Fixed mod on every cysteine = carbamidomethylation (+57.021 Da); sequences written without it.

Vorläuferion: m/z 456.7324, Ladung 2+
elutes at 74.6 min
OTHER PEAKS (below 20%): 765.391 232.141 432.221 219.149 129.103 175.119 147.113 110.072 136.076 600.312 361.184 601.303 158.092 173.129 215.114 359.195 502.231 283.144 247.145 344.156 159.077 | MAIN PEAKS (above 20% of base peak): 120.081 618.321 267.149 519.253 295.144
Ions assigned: y(1) 175.119; y(2) 232.141; y(3) 361.184; y(4) 432.221; y(5) 519.253; y(6) 618.321; y(7) 765.391; b(2) 295.144; y(1)-NH3 158.092; y(2)-NH3 215.114; y(3)-NH3 344.156; y(5)-NH3 502.231; y(6)-H2O 600.312; a(2) 267.149; internal-SA 159.077; internal-FV-CO 219.149; internal-FV 247.145; imm. F 120.081
Top candidate: FFVSAEGR (very high, 99%)
Modifications: none
Monoisotopic mass: 911.4501 Da
Intensity explained: 95%
Bonds covered: 7 of 7
Measured neutral mass: 911.450 Da
Order taken from the database: none

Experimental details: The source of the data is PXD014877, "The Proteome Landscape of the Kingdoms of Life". Recorded for this sample: organism: Gallus gallus; fraction: high-pH fraction 7. The sample was digested using trypsin. Peptides were fragmented with HCD and the spectra were recorded on Q Exactive.